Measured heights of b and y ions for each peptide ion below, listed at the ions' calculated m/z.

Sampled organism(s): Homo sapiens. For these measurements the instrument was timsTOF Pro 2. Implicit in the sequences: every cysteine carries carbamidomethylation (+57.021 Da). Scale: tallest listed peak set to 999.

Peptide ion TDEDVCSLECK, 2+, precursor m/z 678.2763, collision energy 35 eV
307.1435	557	y2+
346.1245	999	b3+
436.1860	687	y3+
461.1514	591	b4+
560.2198	461	b5+
636.3021	298	y5+
796.3328	812	y6+
895.4012	255	y7+
1010.4282	370	y8+
1049.4092	269	b9+
1139.4707	221	y9+
1254.4977	221	y10+

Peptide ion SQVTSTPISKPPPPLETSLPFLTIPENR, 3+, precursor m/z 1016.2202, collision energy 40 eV
315.1663	370	b3+
418.2045	382	y3+
503.2460	573	b5+
515.2573	549	y4+
543.8007	999	y9++
600.3428	307	y10++
604.2937	402	b6+
612.3351	565	b12++
628.3413	450	y5+
660.8615	366	b13++
701.3464	295	b7+
729.3890	191	y6+
842.4730	191	y7+
924.4911	589	b18++
989.5414	167	y8+
1073.5990	76	y19++
1086.5942	326	y9+
1222.1833	748	y22++
1223.6631	255	b12+
1272.7073	307	y23++
1316.2233	394	y24++

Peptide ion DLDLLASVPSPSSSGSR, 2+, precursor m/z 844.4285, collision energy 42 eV
344.1452	725	b3+
457.2293	792	b4+
570.3134	74	b5+
641.3505	629	b6+
728.3825	237	b7+
764.3533	511	y8+
861.4061	940	y9+
960.4745	481	y10+
1047.5065	999	y11+
1118.5437	540	y12+

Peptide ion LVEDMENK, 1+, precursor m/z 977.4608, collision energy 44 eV
342.2024	579	b3+
390.1983	278	y3+
457.2293	771	b4+
521.2388	999	y4+
588.2698	709	b5+
636.2657	401	y5+
717.3124	456	b6+
765.3083	271	y6+
831.3553	487	b7+
864.3768	592	y7+

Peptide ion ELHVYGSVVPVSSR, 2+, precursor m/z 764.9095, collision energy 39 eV
380.1928	659	b3+
479.2613	999	b4+
545.3042	287	y5+
642.3246	502	b5+
644.3726	502	y6+
699.3461	529	b6+
743.4410	179	y7+
786.3781	309	b7+
830.4730	385	y8+
887.4945	582	y9+
984.5149	511	b9+
1050.5579	417	y10+
1149.6262	202	y11+
1180.6361	197	b11+

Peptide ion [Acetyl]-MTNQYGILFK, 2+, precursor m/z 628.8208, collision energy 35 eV
407.2653	362	y3+
577.3708	999	y5+
680.2708	372	b5+
740.4341	290	y6+
868.4927	492	y7+
982.5356	405	y8+
1083.5834	772	y9+

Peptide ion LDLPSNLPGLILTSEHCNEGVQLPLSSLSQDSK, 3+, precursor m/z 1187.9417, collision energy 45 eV
342.2024	666	b3+
439.2551	460	b4+
564.2624	380	y5+
640.3301	291	b6+
753.4141	999	b7+
764.3785	417	y7+
851.4105	408	y8+
988.0013	253	b18++
1020.5724	342	b10+
1061.5474	403	y10+
1174.6313	52	y11+
1251.1389	380	b23++
1405.2054	300	y26++
1461.7474	385	y27++

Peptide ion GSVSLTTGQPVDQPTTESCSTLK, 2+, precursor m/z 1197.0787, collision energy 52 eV
361.2445	427	y3+
444.2453	69	b5+
608.3073	541	y5+
695.3392	625	y6+
824.3818	450	y7+
831.4207	488	b9+
925.4295	770	y8+
1026.4772	618	y9+
1027.5419	343	b11+
1123.5299	633	y10+
1142.5688	503	b12+
1251.5885	282	y11+
1270.6273	625	b13+
1366.6155	145	y12+
1562.7367	999	y14+

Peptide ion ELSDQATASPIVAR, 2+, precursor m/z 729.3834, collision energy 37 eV
243.1339	343	b2+
345.2245	151	y3+
445.1929	579	b4+
458.3085	322	y4+
555.3613	929	y5+
573.2515	206	b5+
642.3933	489	y6+
644.2886	234	b6+
713.4304	774	y7+
745.3363	188	b7+
814.4781	999	y8+
885.5153	185	y9+
903.4054	49	b9+
1013.5738	100	y10+
1128.6007	181	y11+
1212.6107	204	b12+
1215.6328	315	y12+
1328.7168	153	y13+

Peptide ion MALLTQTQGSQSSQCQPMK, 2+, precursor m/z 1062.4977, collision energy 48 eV
316.1689	674	b3+
375.2061	421	y3+
663.2953	999	y5+
878.3859	320	y7+
887.4655	466	b8+
965.4179	870	y8+
1031.5190	752	b10+
1180.5085	393	y10+
1237.5300	387	y11+

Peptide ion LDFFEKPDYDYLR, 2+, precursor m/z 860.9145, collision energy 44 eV
376.1867	584	b3+
451.2664	720	y3+
523.2551	426	b4+
566.2933	486	y4+
652.2977	459	b5+
729.3566	475	y5+
780.3926	999	b6+
844.3835	568	y6+
941.4363	562	y7+
1069.5312	240	y8+
1198.5739	224	y9+
1270.5626	55	b10+